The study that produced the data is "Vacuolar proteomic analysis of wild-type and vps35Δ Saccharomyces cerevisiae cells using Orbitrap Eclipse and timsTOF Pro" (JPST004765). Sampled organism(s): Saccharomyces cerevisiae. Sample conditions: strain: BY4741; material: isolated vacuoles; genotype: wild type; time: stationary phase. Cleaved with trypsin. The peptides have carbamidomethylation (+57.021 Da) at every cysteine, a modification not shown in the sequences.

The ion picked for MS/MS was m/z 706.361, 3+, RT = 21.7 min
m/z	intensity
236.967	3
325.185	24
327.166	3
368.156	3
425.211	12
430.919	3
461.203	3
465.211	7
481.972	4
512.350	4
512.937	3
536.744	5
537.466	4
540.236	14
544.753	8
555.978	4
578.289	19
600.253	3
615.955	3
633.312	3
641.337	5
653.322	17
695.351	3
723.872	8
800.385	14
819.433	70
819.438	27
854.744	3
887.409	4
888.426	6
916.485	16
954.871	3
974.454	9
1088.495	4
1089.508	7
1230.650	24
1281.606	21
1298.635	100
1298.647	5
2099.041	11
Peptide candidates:
1. HTEPLQLPLNSSFLDYSR (confidence 99%)
Modifications: none; Theoretical neutral mass: 2116.0589 Da; Bond coverage: 12 of 17; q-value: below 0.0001; From protein: Target of rapamycin complex 1 subunit KOG1 (KOG1, P38873); Taxon: Saccharomyces cerevisiae
Fragment annotation: {"y11": 1298.635, "b7": 819.438, "int(PLN)": 325.185, "b11": 1230.650, "y11-NH3": 1281.606, "b5": 578.289, "y5": 653.322, "b8": 916.485, "y4": 540.236, "y6": 800.385, "y3": 425.211, "y8": 974.454, "y9(2+)": 544.753, "b13-H2O(2+)": 723.872, "b4": 465.211, "y9": 1088.495, "y7": 887.409, "y5(2+)": 327.166, "b3": 368.156}